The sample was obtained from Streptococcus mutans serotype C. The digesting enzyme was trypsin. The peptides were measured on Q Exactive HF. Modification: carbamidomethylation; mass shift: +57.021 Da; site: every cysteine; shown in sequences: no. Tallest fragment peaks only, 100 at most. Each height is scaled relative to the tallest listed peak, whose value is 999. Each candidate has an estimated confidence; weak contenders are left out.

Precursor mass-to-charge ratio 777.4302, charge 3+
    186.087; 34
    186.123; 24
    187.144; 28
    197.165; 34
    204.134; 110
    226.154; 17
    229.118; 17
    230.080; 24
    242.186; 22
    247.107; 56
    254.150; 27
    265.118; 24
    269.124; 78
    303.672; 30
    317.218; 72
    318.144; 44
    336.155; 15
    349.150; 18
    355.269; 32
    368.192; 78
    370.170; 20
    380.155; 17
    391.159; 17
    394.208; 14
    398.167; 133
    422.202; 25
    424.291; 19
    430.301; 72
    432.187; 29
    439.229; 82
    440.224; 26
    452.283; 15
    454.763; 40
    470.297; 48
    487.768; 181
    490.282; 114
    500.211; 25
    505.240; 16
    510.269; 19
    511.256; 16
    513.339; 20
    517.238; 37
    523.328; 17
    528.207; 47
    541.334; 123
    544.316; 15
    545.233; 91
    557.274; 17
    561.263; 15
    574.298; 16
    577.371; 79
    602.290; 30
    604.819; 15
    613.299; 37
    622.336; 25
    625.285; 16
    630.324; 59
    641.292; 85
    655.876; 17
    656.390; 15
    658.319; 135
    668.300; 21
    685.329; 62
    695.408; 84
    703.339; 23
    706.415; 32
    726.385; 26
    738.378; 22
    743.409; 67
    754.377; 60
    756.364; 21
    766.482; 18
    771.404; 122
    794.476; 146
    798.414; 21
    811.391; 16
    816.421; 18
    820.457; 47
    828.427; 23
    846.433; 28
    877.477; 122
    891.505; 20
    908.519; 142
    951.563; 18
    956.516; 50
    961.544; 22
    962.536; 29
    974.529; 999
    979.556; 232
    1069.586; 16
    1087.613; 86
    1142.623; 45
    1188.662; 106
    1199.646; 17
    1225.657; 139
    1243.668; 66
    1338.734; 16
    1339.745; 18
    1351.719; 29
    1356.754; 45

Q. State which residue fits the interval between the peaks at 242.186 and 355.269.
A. Gap 113.083: leucine or isoleucine (L/I), residue mass 113.084.

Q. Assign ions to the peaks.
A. {"y2 +GK": 204.134, "y3 +L": 317.218, "y4 +L": 430.301, "y5 +F": 577.371, "y6 +E": 706.415, "y7 +N": 820.457, "y8 +G": 877.477, "y9 +P": 974.529, "y9++": 487.768, "y10 +L": 1087.613, "y11 +T": 1188.662, "y12 +Y": 1351.719, "b2 +KI": 242.186, "b3 +L": 355.269, "b4 +D": 470.297, "b5 +A": 541.334, "b7 +PG": 695.408, "b8 +V": 794.476, "b9 +N": 908.519, "b9++": 454.763, "b10 +A": 979.556, "b10++": 490.282, "b11 +Y": 1142.623, "b12 +T": 1243.668, "b12++": 622.336, "b13 +L": 1356.754, "y2-H2O": 186.123, "y9-H2O": 956.516, "b4-H2O": 452.283, "b5-H2O": 523.328, "b10-H2O": 961.544, "b10-NH3": 962.536, "b12-H2O": 1225.657, "b13-H2O": 1338.734, "a5": 513.339, "a8": 766.482, "a10": 951.563, "int(NA)": 186.087, "int(LD)": 229.118, "int(YT-H2O)": 247.107, "int(PGV)": 254.150, "int(YT)": 265.118, "int(PGN)": 269.124, "int(AYT-H2O)": 318.144, "int(AYT)": 336.155, "int(NAY)": 349.150, "int(PGVN)": 368.192, "int(NEF)": 391.159, "int(PGNE)": 398.167, "int(PGVNA)": 439.229, "int(PGNEF)": 545.233, "int(PGVNAY)": 602.290, "int(PGNEFL)": 658.319, "b13-H2O M+1": 1339.745}

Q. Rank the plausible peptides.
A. KILDAPGVNAYTLPGNEFLLGK
Reliability: 0.99